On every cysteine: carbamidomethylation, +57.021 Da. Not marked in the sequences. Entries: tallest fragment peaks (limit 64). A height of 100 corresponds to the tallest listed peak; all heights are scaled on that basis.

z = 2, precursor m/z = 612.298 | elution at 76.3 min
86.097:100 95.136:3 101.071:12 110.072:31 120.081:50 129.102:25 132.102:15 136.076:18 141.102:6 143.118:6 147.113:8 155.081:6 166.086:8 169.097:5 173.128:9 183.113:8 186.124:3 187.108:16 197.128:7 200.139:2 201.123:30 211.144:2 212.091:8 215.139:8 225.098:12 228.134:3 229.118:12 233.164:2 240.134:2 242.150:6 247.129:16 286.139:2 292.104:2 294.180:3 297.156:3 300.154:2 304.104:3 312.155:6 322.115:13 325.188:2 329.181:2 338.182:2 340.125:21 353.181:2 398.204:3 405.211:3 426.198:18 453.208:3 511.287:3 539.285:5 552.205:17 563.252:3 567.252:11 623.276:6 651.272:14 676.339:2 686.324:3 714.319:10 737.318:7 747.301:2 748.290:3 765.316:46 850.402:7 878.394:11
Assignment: DSHPDVNIVDL, 99%
Modifications: none
Molecular formula: C52H82N14O20
Share of listed intensity explained: 54%
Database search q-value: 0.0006
From protein: Arginine--tRNA ligase, cytoplasmic (YDR341C, Q05506)
Organism: Saccharomyces cerevisiae
Precursor neutral mass: 1222.581 Da
Ion assignments:
86.097 100 immonium L/I
95.136 3 ?
101.071 12 ?
110.072 31 immonium H
120.081 50 ?
129.102 25 ?
132.102 15 y1
136.076 18 ?
141.102 6 ?
143.118 6 ?
147.113 8 ?
155.081 6 ?
166.086 8 ?
169.097 5 ?
173.128 9 ?
183.113 8 ?
186.124 3 ?
187.108 16 ?
197.128 7 ?
200.139 2 internal NI-CO
201.123 30 ?
211.144 2 ?
212.091 8 ?
215.139 8 ?
225.098 12 internal SH
228.134 3 internal NI
229.118 12 y2-H2O
233.164 2 ?
240.134 2 ?
242.150 6 ?
247.129 16 y2
286.139 2 ?
292.104 2 ?
294.180 3 ?
297.156 3 ?
300.154 2 ?
304.104 3 ?
312.155 6 internal PDV
322.115 13 b3-H2O
325.188 2 ?
329.181 2 ?
338.182 2 ?
340.125 21 b3
353.181 2 ?
398.204 3 ?
405.211 3 ?
426.198 18 internal PDVN
453.208 3 ?
511.287 3 ?
539.285 5 internal PDVNI
552.205 17 b5
563.252 3 ?
567.252 11 ?
623.276 6 a6
651.272 14 b6
676.339 2 ?
686.324 3 ?
714.319 10 ?
737.318 7 a7
747.301 2 b7-H2O
748.290 3 b7-NH3
765.316 46 b7
850.402 7 a8
878.394 11 b8

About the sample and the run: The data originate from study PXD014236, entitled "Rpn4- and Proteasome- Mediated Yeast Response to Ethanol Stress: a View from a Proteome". Organism(s): Saccharomyces cerevisiae. Conditions of this sample: medium: YPD. Peptides were generated by digestion with trypsin. Measurements were performed with Q Exactive HF as the instrument.